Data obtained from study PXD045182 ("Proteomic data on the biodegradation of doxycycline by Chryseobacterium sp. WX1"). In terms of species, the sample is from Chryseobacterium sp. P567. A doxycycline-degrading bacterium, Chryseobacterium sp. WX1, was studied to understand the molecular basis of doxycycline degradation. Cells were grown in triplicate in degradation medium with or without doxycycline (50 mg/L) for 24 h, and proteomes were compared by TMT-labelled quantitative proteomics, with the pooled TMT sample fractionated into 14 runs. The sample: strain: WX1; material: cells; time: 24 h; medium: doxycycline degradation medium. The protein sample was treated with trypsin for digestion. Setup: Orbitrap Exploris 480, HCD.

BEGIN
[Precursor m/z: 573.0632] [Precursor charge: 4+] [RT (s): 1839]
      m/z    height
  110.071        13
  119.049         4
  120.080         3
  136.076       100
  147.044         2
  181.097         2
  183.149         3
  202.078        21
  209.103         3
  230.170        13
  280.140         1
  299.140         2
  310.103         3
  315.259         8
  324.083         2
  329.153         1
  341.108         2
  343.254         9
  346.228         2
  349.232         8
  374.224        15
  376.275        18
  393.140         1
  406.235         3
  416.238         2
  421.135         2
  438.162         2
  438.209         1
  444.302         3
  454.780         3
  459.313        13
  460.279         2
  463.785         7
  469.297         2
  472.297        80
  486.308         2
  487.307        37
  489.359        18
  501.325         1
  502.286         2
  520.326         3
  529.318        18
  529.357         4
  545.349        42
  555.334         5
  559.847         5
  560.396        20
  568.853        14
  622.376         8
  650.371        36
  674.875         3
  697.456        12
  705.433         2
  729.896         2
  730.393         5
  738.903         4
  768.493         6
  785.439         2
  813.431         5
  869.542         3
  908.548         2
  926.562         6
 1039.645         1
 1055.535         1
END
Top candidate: [+229.1629]-GSIYYQN[-17.0265]DPLGTAHAIK[+229.1629] [0.30] / [+229.1629]-GSLYYQN[-17.0265]DPLGTAHAIK[+229.1629] [0.30]
The I/L forms fit the peaks equally well.
Observed mass: 2288.224 Da
Fragment matches, assuming the first: 376.28 = y(1)+, 489.36 = y(2)+, 560.40 = y(3)+, 697.46 = y(4)+, 349.23 = y(4)++, 768.49 = y(5)+, 869.54 = y(6)+, 926.56 = y(7)+, 463.79 = y(7)++, 1039.65 = y(8)+, 520.33 = y(8)++, 568.85 = y(9)++, 674.88 = y(11)++, 738.90 = y(12)++, 374.22 = b(2)+, 487.31 = b(3)+, 650.37 = b(4)+, 813.43 = b(5)+, 908.55 = y(7)-H2O+, 454.78 = y(7)-H2O++, 559.85 = y(9)-H2O++, 729.90 = y(12)-H2O++, 730.39 = y(12)-NH3++, 469.30 = b(3)-H2O+, 346.23 = a(2)+, 459.31 = a(3)+, 622.38 = a(4)+, 785.44 = a(5)+, 209.10 = AH internal, 280.14 = AHA internal, 310.10 = N[-17.0265]DP internal, 341.11 = QN[-17.0265]D internal, 438.16 = QN[-17.0265]DP internal, 110.07 = H immonium, 136.08 = Y immonium, 230.17 = tag ion